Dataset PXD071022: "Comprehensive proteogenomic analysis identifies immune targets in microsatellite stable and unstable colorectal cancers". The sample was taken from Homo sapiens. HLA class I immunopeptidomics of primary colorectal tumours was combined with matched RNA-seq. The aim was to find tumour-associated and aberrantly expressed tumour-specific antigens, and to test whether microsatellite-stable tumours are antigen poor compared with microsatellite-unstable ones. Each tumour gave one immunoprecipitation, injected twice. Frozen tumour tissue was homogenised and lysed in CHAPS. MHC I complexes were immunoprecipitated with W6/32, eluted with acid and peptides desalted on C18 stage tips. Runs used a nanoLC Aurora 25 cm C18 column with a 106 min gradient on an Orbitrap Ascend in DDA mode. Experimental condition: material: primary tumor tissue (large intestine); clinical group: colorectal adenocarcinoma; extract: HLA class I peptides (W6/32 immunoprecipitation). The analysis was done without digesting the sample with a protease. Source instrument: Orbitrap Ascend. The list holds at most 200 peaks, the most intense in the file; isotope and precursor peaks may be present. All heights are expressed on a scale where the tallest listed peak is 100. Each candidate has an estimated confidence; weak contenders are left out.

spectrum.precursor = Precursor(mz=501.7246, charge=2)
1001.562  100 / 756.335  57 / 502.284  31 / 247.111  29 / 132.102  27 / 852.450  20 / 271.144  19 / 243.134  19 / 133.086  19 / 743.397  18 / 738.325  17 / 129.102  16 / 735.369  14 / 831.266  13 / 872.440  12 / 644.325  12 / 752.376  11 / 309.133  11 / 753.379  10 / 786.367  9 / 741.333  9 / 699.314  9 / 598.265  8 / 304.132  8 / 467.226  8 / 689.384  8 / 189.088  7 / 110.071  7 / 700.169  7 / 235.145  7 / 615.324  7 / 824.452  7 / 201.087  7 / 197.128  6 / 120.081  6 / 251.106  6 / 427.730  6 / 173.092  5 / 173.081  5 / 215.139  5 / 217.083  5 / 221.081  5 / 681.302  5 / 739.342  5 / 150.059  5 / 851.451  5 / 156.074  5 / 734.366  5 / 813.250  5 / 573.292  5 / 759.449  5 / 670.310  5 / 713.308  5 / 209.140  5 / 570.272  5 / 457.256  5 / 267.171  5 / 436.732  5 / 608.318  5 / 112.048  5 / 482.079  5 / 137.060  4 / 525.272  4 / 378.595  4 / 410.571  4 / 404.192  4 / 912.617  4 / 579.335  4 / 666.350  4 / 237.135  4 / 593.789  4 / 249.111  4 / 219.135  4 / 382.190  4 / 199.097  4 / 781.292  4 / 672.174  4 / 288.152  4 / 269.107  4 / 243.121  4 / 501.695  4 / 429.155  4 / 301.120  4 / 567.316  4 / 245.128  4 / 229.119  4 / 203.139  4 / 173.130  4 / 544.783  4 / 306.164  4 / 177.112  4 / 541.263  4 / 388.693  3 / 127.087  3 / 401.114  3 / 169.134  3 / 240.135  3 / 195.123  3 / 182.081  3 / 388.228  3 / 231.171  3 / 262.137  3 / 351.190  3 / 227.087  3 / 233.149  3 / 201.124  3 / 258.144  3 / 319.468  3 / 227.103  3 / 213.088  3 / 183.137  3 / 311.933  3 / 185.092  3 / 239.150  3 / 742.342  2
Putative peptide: SEIHMTGPM
ID confidence: 0.99
Mods: none
Calculated monoisotopic mass: 1001.4310 Da
Error: +3.6 ppm
Organism: Homo sapiens
Precursor neutral mass: 1001.435 Da
Order taken from the database: S1-E2, I3-H4
Interpreted peaks: [(110.071, "immonium H"), (150.059, "y1"), (189.088, "a2"), (217.083, "b2"), (247.111, "y2"), (304.132, "y3"), (382.190, "int. IHM"), (467.226, "b4"), (570.272, "a5"), (598.265, "b5"), (681.302, "b6-18"), (699.314, "b6"), (738.325, "b7-18"), (756.335, "b7"), (786.367, "y7")]